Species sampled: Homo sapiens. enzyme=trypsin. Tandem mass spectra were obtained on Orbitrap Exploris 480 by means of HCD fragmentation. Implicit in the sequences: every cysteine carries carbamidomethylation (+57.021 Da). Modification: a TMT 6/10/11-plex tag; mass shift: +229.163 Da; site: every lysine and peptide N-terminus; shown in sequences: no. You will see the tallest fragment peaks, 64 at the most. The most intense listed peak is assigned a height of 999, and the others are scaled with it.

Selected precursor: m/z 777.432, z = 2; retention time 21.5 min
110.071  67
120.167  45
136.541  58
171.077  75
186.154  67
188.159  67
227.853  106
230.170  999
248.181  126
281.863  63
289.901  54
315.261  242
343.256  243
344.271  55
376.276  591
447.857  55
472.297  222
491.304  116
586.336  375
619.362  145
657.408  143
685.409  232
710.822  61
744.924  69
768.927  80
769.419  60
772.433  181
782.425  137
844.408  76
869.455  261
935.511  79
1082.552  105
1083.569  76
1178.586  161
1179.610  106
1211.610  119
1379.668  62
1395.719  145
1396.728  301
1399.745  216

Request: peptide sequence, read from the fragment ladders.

The precursor ion (m/z 777.432, charge 2+) has a neutral mass of 1552.849 Da.

The y ions, taken from the C-terminus, build up from water plus a proton (19.018):
y1 376.276: +357.258 = K(+229.16)
y2 491.304: +115.028 = D
y3 619.362: +128.058 = Q
y4 782.425: +163.063 = Y
y5 869.455: +87.030 = S
y7 1082.552: +213.097 = a mass that would fit N + V
y8 1211.610: +129.058 = E
The whole peptide (MH+) lies 342.25 above the last y ion, matching L/I with the terminal +229.16

The b-ion series, read from the N-terminus, with a start of 1.007 (one proton):
b1 343.256: +342.249 = L/I with the terminal +229.16
b2 472.297: +129.041 = E
b3 586.336: +114.039 = N
b4 685.409: +99.073 = V
b5 772.433: +87.024 = S
b6 935.511: +163.078 = Y
b8 1178.586: +243.075 = a mass that would fit D + Q, or E + N
Spacing between the final b ion and MH+ minus water: 357.26 = K(+229.16)

Result: IENVSYQDK, 1552.850 Da (calculated). The mass differences alone cannot distinguish L from I.

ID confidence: secure, 99%
Peak annotations:
230.170 whole tag
376.276 y_1
586.336 b_3
869.455 y_5
343.256 b_1
315.261 a_1
685.409 b_4
472.297 b_2
772.433 b_5
1178.586 b_8
619.362 y_3
782.425 y_4
1211.610 y_8
491.304 y_2
1082.552 y_7
768.927 precursor-17(2+)
935.511 b_6